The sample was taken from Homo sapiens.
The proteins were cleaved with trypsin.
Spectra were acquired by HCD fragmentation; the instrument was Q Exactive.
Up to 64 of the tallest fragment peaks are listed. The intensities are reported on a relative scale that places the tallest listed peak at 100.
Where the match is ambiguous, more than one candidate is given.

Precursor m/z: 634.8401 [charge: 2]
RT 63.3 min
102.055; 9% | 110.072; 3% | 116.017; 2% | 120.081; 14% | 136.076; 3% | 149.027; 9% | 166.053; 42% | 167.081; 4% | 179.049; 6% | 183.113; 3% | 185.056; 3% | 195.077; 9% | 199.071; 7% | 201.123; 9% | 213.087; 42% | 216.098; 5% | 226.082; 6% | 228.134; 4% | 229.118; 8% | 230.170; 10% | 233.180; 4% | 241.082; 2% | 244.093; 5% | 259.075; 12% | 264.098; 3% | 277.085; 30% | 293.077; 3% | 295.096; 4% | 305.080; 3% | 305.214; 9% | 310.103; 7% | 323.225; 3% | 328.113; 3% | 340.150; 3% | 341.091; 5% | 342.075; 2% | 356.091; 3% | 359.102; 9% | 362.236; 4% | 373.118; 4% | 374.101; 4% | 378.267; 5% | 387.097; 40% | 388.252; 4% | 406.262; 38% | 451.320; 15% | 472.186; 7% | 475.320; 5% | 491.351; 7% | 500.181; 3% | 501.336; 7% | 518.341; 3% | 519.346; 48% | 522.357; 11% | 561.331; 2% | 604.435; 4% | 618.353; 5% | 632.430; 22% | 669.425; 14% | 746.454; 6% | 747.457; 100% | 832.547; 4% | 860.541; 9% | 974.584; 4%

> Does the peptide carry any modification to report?
Reportable modification: yes; a TMTpro tag on the N-terminus and oxidation on M8.

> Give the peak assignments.
166.053: y1
295.096: y2
406.262: b1
519.346: b2
632.430: b3
747.457: b4
860.541: b5
974.584: b6
277.085: y2-H2O
501.336: b2-H2O
378.267: a1
491.351: a2
604.435: a3
832.547: a5
201.123: internal-LD-CO
216.098: internal-NE-CO
226.082: internal-NE-H2O
228.134: internal-LN
229.118: internal-LD
244.093: internal-NE
102.055: imm E
305.214: tag ion

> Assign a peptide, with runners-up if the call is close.
[TMTpro]-TLLDLNEM[Oxidation] (99%)